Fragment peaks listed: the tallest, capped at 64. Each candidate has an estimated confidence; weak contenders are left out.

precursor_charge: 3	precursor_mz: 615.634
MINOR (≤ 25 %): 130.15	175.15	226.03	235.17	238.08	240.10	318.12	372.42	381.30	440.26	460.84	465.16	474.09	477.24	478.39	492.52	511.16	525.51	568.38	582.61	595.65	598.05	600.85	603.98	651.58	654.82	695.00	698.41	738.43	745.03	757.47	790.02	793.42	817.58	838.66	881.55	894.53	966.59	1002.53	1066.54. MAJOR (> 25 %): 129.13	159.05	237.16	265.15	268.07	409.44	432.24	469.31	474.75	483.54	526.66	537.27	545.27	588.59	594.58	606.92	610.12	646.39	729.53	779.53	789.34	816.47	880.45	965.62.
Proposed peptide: [Gln->pyro-Glu]-QRPGDNKWSM[Oxidation]TIWAR (0.99)
PTMs: cyclisation to pyroglutamate on the N-terminus and oxidation on M10; Elemental formula: C81H121N25O23S; Stretches of unproven order: Q1-R2, P3-D5, W13-A14
What each peak is:
y1+ 175.15
y3+ 432.24
y4+ 545.27
y5+ 646.39
y6+ 793.42
y7+ 880.45
y8+ 1066.54
y9++ 598.05
y10++ 654.82
y13++ 789.34
b2+ 268.07
b5+ 537.27
b7+ 779.53
b8+ 965.62
b8++ 483.54
b7-H2O++ 381.30
b12-H2O++ 698.41
a2+ 240.10
b9++ or y13+++ 526.66
imm W 159.05
y7+ 13C 881.55
b8+ 13C 966.59

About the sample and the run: Organism: Methylorubrum extorquens PA1. Sample conditions: strain: PA1; material: bacterial cells; setting: in planta (Arabidopsis thaliana phyllosphere). The proteins underwent trypsin digestion. Fragmentation: HCD; instrument: Orbitrap Fusion. Fragment m/z values are accurate only to about 0.5.